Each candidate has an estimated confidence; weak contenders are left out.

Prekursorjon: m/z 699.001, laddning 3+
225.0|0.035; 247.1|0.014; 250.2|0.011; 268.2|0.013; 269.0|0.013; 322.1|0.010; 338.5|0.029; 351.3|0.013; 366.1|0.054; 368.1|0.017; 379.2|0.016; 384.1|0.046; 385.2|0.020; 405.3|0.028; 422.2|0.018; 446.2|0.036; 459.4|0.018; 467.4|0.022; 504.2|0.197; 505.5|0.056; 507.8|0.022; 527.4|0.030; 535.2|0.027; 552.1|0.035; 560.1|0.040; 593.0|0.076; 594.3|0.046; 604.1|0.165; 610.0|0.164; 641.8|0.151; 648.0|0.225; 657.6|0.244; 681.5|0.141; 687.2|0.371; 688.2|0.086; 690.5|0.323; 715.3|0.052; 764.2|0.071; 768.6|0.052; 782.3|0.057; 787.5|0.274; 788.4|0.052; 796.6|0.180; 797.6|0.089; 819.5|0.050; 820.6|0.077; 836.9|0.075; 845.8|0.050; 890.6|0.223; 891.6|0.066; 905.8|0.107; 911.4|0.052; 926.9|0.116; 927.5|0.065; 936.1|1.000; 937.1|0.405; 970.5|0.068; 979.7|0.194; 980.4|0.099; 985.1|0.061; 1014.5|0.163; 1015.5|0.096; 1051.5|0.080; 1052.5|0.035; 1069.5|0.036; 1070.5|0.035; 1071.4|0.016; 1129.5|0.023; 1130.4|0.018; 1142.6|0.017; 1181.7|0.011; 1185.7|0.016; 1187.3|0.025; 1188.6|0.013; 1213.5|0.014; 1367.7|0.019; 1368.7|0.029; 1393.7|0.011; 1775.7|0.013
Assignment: HSPTEDDESAK[Label:13C(6)15N(2)]AEADVHLK[Label:13C(6)15N(2)] (prob. 99%)
Formula: C74[13C]12H135N21[15N]4O35
Bond coverage: 12 of 18
Source protein: Microtubule-associated protein 1B (Map1b, P14873)
Residues the ladder does not order: P3-D6, S9-A10, A14-D15, L18-K19
Peak annotations: 504.2 y4 | 690.5 y6 | 819.5 y7 | 890.6 y8 | 593.0 y11++ | 657.6 y12++ | 715.3 y13++ | 936.1 y17++ | 979.7 y18++ | 225.0 b2 | 782.3 b7 | 911.4 b8 | 1069.5 b10 | 796.6 b15++ | 845.8 b16++ | 610.0 b17+++ | 926.9 y17-H2O++ | 980.4 b9-H2O | 1051.5 b10-H2O | 594.3 b11-H2O++ | 787.5 b15-H2O++ | 641.8 b18-H2O+++ | 891.6 y8 isotope | 1052.5 b10-H2O isotope

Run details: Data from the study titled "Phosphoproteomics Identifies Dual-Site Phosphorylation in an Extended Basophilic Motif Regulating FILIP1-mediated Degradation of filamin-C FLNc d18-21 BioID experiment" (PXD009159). organism=Mus musculus. The sample: strain: C2; material: myotubes; treatment: electrical pulse stimulation 4 h; time: differentiation day 4; extract: streptavidin pull-down of biotinylated proteins; mixed conditions: BirA* control, BirA*-FLNc d18-21 with biotin, BirA*-FLNc d18-21 without biotin. Proteins were subjected to digestion with trypsin. Analysis was carried out on LTQ Orbitrap Elite. Fragment m/z values are accurate only to about 0.5.